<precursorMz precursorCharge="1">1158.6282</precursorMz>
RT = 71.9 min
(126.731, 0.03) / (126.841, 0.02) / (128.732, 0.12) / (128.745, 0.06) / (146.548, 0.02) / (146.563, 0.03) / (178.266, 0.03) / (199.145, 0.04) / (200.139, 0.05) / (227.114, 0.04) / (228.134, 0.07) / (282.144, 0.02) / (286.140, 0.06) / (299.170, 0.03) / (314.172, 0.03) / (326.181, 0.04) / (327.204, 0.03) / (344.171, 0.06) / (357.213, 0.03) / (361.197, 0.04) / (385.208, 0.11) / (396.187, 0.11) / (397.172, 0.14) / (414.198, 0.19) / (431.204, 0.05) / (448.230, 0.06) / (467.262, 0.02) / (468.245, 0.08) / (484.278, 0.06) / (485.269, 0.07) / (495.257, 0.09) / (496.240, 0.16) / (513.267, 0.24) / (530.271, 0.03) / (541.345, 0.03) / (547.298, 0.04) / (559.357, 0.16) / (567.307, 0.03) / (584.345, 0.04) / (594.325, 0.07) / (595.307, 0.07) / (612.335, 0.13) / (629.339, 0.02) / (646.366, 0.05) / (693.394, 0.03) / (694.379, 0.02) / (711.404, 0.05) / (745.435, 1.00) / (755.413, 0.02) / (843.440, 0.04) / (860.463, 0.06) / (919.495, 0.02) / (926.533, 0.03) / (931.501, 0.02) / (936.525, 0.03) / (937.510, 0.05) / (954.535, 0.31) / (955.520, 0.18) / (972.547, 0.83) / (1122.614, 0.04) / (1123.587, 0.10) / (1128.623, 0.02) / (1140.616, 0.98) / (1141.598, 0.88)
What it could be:
#1 QVADVVVSRW (prob. 99%)
Modified residues: none
Calculated mass: 1157.6193 Da
Precursor mass error: +1.4 ppm
Explained intensity: 67%
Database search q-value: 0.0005
Source protein: Fatty acid synthase (FASN, P49327)
Organism: Homo sapiens
Order not fixed by the main ion series: Q1-V2
What each peak is: internal-VV 199.145, a2 200.139, b2 228.134, internal-VAD 286.140, b3 299.170, internal-DVV 314.172, y2 361.197, internal-VADV 385.208, b4 414.198, y3 448.230, a5 485.269, b5-H2O 495.257, b5-NH3 496.240, b5 513.267, y4 547.298, b6-H2O 594.325, b6-NH3 595.307, b6 612.335, y5-NH3 629.339, y5 646.366, b7-H2O 693.394, b7-NH3 694.379, b7 711.404, y6 745.435, y7-NH3 843.440, y7 860.463, y8 931.501, b9-H2O 936.525, b9-NH3 937.510, b9 954.535, parent-H2O 1140.616, parent-NH3 1141.598

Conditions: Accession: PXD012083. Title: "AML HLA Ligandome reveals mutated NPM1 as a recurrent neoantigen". The sample is from Homo sapiens. The sample: clinical group: acute myeloid leukemia; extract: HLA-bound peptides (immunoprecipitation). The peptides were analyzed without enzymatic digestion. Peptides were fragmented with HCD.